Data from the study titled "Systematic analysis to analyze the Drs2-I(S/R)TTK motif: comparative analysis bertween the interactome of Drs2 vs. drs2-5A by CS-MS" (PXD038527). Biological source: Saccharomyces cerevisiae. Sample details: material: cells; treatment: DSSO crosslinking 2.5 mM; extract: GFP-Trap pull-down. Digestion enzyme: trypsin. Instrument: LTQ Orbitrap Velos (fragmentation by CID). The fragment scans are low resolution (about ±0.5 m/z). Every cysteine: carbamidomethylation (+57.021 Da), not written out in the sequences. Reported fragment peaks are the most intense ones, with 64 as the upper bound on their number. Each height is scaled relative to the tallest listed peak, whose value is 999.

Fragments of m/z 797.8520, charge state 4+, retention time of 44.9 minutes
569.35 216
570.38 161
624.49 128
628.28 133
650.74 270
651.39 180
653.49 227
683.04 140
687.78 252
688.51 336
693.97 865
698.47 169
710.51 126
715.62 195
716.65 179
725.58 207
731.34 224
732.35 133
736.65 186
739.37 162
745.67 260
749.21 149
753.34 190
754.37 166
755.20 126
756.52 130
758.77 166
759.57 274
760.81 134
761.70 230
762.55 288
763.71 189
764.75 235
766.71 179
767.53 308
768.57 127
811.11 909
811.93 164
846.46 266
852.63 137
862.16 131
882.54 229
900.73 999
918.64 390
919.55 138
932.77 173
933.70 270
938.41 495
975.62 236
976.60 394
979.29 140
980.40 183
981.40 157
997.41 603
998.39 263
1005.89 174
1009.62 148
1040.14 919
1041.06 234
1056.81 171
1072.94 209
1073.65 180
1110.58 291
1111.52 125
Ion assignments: 900.73 = b23^3, 1040.14 = b18^2, 811.11 = b14^2, 693.97 = b18^3, 997.41 = y8, 938.41 = b24^3, 976.60 = b25^3, 918.64 = b16^2, 767.53 = y6, 1110.58 = y9, 998.39 = y8+i, 975.62 = b17^2, 761.70 = b13^2, 882.54 = y7, 653.49 = y5, 768.57 = y6+i, 1111.52 = y9+i
Shortlist: {"KGPESFEM(+15.99)NHYNAVTNNELDDNYLDSR": "confident"}
Modifications: oxidation on M8
Formula: C134H198N38O51S
Mass error: +0.0 ppm
Intensity explained: 46%
Bond coverage: 12 of 26
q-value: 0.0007
Species: Saccharomyces cerevisiae